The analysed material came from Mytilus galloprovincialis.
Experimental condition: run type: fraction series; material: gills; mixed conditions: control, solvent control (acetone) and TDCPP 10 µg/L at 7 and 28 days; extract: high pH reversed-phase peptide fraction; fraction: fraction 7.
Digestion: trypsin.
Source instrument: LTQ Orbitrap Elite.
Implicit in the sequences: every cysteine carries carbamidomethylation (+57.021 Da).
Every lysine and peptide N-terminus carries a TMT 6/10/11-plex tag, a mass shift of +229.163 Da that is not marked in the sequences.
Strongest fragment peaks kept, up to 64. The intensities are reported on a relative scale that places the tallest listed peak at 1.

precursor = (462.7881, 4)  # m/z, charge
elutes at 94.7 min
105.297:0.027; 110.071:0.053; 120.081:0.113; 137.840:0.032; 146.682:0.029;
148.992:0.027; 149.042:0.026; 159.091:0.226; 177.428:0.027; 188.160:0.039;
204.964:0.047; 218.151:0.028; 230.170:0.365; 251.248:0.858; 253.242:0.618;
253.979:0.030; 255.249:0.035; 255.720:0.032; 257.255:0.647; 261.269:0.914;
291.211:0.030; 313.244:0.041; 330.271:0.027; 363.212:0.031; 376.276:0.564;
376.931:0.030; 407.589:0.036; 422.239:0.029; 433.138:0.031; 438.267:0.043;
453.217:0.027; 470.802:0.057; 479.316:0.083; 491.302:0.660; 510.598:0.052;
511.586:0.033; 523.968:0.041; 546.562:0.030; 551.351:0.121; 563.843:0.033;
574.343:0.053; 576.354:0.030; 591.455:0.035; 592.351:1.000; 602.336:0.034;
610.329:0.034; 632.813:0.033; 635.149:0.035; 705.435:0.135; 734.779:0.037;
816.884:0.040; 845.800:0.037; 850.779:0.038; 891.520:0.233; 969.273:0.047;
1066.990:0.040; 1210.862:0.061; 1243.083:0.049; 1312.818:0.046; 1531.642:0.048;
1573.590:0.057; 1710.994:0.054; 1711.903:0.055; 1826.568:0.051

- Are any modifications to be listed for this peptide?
  No.

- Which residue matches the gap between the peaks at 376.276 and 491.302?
  The residue matching the gap of 115.026 is aspartate (D), residue mass 115.027.

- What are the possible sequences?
  RKVDWLTDK
Probability correct: 99%
Runners-up: none close

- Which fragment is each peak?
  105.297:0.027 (?); 110.071:0.053 (?); 120.081:0.113 (?); 137.840:0.032 (?); 146.682:0.029 (?);
148.992:0.027 (?); 149.042:0.026 (?); 159.091:0.226 (imm. W); 177.428:0.027 (?); 188.160:0.039 (?);
204.964:0.047 (?); 218.151:0.028 (?); 230.170:0.365 (tag ion); 251.248:0.858 (?); 253.242:0.618 (?);
253.979:0.030 (?); 255.249:0.035 (?); 255.720:0.032 (?); 257.255:0.647 (?); 261.269:0.914 (?);
291.211:0.030 (?); 313.244:0.041 (?); 330.271:0.027 (?); 363.212:0.031 (?); 376.276:0.564 (y1);
376.931:0.030 (?); 407.589:0.036 (?); 422.239:0.029 (?); 433.138:0.031 (?); 438.267:0.043 (?);
453.217:0.027 (?); 470.802:0.057 (b4-NH3 2+); 479.316:0.083 (b4 2+); 491.302:0.660 (y2); 510.598:0.052 (?);
511.586:0.033 (?); 523.968:0.041 (?); 546.562:0.030 (?); 551.351:0.121 (?); 563.843:0.033 (b5-NH3 2+);
574.343:0.053 (y3-H2O); 576.354:0.030 (?); 591.455:0.035 (?); 592.351:1.000 (y3); 602.336:0.034 (?);
610.329:0.034 (?); 632.813:0.033 (?); 635.149:0.035 (?); 705.435:0.135 (y4); 734.779:0.037 (?);
816.884:0.040 (?); 845.800:0.037 (?); 850.779:0.038 (?); 891.520:0.233 (y5); 969.273:0.047 (?);
1066.990:0.040 (?); 1210.862:0.061 (?); 1243.083:0.049 (?); 1312.818:0.046 (?); 1531.642:0.048 (?);
1573.590:0.057 (?); 1710.994:0.054 (?); 1711.903:0.055 (?); 1826.568:0.051 (?)

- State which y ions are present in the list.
  y1, y2, y3, y4 and y5.

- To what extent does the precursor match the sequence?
  m/z calculated: 462.7882. Resulting error: -0.2 ppm.